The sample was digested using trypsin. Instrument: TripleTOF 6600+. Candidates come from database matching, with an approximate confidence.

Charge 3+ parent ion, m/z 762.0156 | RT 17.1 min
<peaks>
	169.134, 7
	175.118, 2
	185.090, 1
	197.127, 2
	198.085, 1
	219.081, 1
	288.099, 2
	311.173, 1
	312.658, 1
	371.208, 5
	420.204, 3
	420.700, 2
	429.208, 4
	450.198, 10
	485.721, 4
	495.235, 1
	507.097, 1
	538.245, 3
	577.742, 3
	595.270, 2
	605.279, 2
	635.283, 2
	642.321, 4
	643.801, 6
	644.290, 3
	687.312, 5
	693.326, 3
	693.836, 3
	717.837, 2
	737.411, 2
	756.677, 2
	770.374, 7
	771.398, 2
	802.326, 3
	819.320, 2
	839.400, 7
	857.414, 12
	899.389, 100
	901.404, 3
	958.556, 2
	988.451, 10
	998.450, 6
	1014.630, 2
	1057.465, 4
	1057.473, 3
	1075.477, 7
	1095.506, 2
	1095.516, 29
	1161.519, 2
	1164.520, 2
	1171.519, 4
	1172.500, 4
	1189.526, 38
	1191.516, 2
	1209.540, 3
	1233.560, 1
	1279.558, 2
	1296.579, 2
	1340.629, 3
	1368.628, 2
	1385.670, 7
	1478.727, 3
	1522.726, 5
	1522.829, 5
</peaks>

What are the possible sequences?
RVDPSSQSMSNPVPDYYGER
Certainty: near certain, 99%

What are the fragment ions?
- internal PV-CO, 169.13
- y1, 175.12
- internal PS, 185.09
- internal PV, 197.13
- internal SM, 219.08
- internal NPV, 311.17
- b6-H2O++, 312.66
- b3, 371.21
- b8-H2O++, 420.20
- b8-NH3++, 420.70
- b8++, 429.21
- y7++, 450.20
- b9-H2O++, 485.72
- b10++, 538.25
- b11++, 595.27
- y10++, 605.28
- b12-NH3++, 635.28
- b6, 642.32
- b12++, 643.80
- y5, 687.31
- b13++, 693.33
- b7, 770.37
- y6, 802.33
- b8-H2O, 839.40
- b8, 857.41
- y7, 899.39
- b9, 988.45
- y8, 998.45
- b10-H2O, 1057.47
- b10, 1075.48
- y9, 1095.51
- b11-H2O, 1171.52
- b11-NH3, 1172.50
- b11, 1189.53
- y10, 1209.54
- y11-NH3, 1279.56
- y11, 1296.58
- b13-NH3, 1368.63
- b13, 1385.67

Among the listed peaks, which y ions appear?
y1, y5, y6, y7, y8, y9, y10 and y11.